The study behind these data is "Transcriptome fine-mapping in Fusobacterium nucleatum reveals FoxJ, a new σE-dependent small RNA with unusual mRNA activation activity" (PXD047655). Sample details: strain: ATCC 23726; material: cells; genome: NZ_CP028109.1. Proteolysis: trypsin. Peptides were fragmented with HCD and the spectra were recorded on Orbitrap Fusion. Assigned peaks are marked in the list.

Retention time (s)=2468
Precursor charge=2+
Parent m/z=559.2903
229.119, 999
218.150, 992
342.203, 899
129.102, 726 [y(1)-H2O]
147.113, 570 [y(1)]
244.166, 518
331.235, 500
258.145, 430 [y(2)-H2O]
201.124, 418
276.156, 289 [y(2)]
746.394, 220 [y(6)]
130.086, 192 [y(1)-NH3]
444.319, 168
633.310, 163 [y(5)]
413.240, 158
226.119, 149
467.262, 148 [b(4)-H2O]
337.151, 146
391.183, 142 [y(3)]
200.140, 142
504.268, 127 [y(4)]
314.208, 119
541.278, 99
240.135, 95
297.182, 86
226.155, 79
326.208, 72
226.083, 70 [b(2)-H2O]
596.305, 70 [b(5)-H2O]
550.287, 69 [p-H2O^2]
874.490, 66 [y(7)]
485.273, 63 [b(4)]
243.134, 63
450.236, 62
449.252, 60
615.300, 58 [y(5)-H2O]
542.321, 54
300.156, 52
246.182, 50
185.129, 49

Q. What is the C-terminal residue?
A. The residue is lysine (K).

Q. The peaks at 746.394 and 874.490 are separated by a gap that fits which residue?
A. Gap 128.096: lysine (K), residue mass 128.095.

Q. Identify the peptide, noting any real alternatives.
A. ENKLEIDEK (0.99)

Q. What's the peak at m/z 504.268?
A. The signal at m/z 504.268 is annotated y(4): the last 4 residues (IDEK), charge 1+.

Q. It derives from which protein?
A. Phosphoenolpyruvate-protein phosphotransferase (ptsP, D5RFR8), residues 26 to 34.